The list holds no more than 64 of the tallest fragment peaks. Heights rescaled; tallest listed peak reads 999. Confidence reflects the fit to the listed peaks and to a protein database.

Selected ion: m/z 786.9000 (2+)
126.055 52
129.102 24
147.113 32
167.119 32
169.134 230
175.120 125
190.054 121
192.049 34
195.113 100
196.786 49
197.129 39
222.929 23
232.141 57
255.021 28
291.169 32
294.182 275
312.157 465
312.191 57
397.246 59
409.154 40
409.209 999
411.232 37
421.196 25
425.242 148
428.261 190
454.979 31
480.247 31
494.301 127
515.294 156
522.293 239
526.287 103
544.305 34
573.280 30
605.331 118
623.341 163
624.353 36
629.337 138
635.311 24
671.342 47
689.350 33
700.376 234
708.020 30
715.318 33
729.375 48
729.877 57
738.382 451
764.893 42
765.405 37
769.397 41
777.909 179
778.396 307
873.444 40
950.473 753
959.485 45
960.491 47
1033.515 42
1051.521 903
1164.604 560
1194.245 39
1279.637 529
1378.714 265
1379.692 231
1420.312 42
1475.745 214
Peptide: PPVN(deam)LTYSANSPVGR
Probability correct: 0.90
Error: -5.7 ppm; Matched intensity: 86%; Protein match: Pancreatic adenocarcinoma up-regulated factor (ZG16B, Q96DA0); Location: 158-172; Organism: Homo sapiens; Measured neutral mass: 1571.785 Da; Stretches of unproven order: Y7-S8, P12-V13
Identified fragments:
126.055 52 ?
129.102 24 ?
147.113 32 ?
167.119 32 a2
169.134 230 internal PV-CO
175.120 125 y1
190.054 121 ?
192.049 34 ?
195.113 100 b2
196.786 49 ?
197.129 39 internal PV
222.929 23 ?
232.141 57 y2
255.021 28 ?
291.169 32 ?
294.182 275 b3
312.157 465 internal PVN(deam)
312.191 57 ?
397.246 59 ?
409.154 40 ?
409.209 999 b4
411.232 37 y4-NH3
421.196 25 ?
425.242 148 internal PVN(deam)L
428.261 190 y4
454.979 31 ?
480.247 31 ?
494.301 127 a5
515.294 156 y5
522.293 239 b5
526.287 103 internal PVN(deam)LT
544.305 34 ?
573.280 30 ?
605.331 118 b6-H2O
623.341 163 b6
624.353 36 ?
629.337 138 y6
635.311 24 ?
671.342 47 ?
689.350 33 internal PVN(deam)LTY
700.376 234 y7
708.020 30 ?
715.318 33 ?
729.375 48 y14-H2O²⁺
729.877 57 y14-H2O²⁺ 13C
738.382 451 y14²⁺
764.893 42 ?
765.405 37 ?
769.397 41 y8-H2O
777.909 179 precursor-H2O²⁺
778.396 307 precursor-NH3²⁺
873.444 40 b8
950.473 753 y9
959.485 45 ?
960.491 47 ?
1033.515 42 y10-H2O
1051.521 903 y10
1164.604 560 y11
1194.245 39 ?
1279.637 529 y12
1378.714 265 y13
1379.692 231 ?
1420.312 42 ?
1475.745 214 y14

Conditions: The sample originates from Homo sapiens. Precursors were fragmented using HCD.